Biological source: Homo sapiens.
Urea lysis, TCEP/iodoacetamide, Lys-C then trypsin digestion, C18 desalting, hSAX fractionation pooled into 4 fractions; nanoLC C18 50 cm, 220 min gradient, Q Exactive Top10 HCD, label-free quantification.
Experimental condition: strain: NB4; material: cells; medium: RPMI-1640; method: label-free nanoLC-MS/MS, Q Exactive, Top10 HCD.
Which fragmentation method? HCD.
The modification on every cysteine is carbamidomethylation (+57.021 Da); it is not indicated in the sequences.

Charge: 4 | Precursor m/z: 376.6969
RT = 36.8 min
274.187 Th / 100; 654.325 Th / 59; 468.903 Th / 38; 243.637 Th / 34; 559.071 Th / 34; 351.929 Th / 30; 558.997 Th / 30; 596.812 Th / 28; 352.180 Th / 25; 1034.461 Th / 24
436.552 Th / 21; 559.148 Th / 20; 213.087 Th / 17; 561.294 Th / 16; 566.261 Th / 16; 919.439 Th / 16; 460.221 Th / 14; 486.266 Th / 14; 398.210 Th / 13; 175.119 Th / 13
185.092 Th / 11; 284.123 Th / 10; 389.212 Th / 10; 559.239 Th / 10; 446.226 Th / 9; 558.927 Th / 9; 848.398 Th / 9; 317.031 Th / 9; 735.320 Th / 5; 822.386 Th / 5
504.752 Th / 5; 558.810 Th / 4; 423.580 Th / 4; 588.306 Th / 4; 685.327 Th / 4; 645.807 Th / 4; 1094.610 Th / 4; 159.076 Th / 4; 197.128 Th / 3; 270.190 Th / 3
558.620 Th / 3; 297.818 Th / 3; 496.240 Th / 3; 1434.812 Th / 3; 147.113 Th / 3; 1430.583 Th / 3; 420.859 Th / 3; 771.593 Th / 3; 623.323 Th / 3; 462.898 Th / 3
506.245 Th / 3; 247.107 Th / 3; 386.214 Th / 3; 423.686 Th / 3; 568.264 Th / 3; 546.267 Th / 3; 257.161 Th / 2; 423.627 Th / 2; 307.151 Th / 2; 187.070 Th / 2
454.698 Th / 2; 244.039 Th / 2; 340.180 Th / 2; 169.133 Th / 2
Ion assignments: DA-CO internal (159.076) | a2 (169.133) | y1 (175.119) | PD-CO internal (185.092) | DA internal (187.070) | b2 (197.128) | PD internal (213.087) | y4^2 (243.637) | y2-NH3 (257.161) | y2 (274.187) | PDA internal (284.123) | y12^4 (351.929) | y12^4 isotope (352.180) | y3 (389.212) | y10^3 (398.210) | y11^3 (436.552) | y12^3 (468.903) | y4 (486.266) | y8-NH3^2 (496.240) | y8^2 (504.752) | DRHP internal (506.245) | y9^2 (561.294) | y10^2 (596.812) | y5 (623.323) | y11-NH3^2 (645.807) | y11^2 (654.325)
Best candidate: VPDALNDRHPDVR
Estimated confidence: confident
Close rivals: none found
Mods: none
Precursor mass error: -0.3 ppm
Cleavages seen: 10 of 12
From protein: Stalled ribosome sensor GCN1 (GCN1, Q92616)
Location: 1261-1273
Species: Homo sapiens
Residues whose order the peaks leave open: N6-R8